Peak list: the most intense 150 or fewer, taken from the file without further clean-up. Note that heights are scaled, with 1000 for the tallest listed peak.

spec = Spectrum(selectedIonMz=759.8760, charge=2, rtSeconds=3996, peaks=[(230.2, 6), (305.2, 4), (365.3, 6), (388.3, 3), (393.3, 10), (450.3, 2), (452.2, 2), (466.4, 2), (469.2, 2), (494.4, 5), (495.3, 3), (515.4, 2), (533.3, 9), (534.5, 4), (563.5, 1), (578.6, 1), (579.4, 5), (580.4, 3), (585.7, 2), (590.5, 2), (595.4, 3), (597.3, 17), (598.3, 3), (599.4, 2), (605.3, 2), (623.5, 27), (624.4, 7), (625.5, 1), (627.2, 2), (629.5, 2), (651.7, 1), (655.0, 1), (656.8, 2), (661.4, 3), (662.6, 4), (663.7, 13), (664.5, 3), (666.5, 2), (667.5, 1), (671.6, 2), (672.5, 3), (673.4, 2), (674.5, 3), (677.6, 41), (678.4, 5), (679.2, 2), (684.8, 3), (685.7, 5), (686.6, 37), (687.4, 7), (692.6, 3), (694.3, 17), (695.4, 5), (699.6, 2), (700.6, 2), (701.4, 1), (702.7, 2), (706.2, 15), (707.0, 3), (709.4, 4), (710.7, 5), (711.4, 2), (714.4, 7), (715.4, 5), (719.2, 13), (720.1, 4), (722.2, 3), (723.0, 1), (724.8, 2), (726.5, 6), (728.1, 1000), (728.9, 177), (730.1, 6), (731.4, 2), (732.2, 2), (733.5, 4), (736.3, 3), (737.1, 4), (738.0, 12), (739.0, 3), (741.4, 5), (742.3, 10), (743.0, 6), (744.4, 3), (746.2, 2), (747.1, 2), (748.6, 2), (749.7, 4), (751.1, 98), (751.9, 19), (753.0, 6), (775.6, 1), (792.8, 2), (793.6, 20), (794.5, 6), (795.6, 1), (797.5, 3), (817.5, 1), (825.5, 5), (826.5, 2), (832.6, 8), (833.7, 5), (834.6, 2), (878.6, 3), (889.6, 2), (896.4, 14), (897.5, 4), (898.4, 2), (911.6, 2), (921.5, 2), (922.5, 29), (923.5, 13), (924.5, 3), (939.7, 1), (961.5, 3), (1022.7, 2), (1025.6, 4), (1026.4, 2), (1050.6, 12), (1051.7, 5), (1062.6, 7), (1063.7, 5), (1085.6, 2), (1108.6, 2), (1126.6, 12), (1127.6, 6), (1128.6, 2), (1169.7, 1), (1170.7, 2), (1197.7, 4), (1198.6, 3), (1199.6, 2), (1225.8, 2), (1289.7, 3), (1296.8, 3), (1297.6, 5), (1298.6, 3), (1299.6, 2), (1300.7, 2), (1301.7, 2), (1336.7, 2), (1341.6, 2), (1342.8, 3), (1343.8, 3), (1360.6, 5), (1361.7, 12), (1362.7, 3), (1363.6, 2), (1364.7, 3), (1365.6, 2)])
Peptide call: [+229.1629]-YTEAVEQFRM[+15.9949]
Confidence in the match: 90%
Next best: n/a
Monoisotopic mass: 1517.7387 Da; Share of listed intensity explained: 12%; Backbone bonds with an ion: 4 of 9; Source protein: Carboxysome shell protein CcmK2 (ccmK2, Q03511); Protein positions: 93-102; Species: Synechococcus elongatus; Order taken from the database: Y1-E3, A4-V5, Q7-R9
Interpreted peaks: 623.5 b3; 793.6 b5; 922.5 b6; 677.6 b9^2; 751.1 precursor-H2O^2; 624.4 b3 M+1; 794.5 b5 M+1; 923.5 b6 M+1

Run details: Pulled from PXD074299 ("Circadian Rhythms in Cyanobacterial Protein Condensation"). This one is from Synechococcus elongatus PCC 7942 = FACHB-805. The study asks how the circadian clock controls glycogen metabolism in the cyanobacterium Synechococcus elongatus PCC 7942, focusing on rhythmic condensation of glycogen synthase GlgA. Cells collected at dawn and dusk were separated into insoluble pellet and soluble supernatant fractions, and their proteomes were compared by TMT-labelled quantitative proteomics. Conditions of this sample: strain: PCC 7942; time: dawn; extract: insoluble pellet fraction. Proteolytic enzyme: trypsin. Recorded with CID fragmentation (instrument: Orbitrap Fusion Lumos). The fragment scans are low resolution (about ±0.5 m/z).